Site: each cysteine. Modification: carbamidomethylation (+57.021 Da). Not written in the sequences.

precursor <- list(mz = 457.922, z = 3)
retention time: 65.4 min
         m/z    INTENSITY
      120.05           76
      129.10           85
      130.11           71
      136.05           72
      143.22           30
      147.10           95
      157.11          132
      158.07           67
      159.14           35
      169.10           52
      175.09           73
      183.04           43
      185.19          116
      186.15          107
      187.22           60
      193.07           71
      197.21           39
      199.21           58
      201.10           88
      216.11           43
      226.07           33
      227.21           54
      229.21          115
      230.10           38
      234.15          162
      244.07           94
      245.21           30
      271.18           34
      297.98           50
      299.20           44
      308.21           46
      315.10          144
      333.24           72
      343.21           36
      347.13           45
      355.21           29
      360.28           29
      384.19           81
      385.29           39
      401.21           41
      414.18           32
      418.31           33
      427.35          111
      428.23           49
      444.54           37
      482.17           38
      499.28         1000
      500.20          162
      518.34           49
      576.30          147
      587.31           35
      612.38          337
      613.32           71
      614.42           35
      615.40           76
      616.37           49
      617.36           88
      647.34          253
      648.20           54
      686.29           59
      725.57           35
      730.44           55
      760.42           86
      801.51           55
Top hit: RGGIDILANEVSK
Assignment confidence: secure
Other possibilities: none close
Mods: none | Molecular formula: C58H102N18O20 | Bonds covered: 9 of 12 | Residues the ladder does not order: R1-G3, N9-E10
Annotated peaks:
- 129.10: a1 or y1-H2O
- 147.10: y1
- 216.11: y2-H2O
- 234.15: y2
- 271.18: b3
- 333.24: y3
- 384.19: b4
- 499.28: b5
- 500.20: b5 iso1
- 576.30: y5
- 612.38: b6
- 647.34: y6
- 648.20: y6 iso1
- 725.57: b7
- 760.42: y7

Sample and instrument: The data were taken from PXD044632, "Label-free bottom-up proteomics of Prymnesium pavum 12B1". The sample comes from Prymnesium parvum. Protease used: trypsin. The instrument in this experiment was Orbitrap Fusion; ions were fragmented by HCD. Low-resolution MS/MS; allow 0.5 m/z on fragment masses.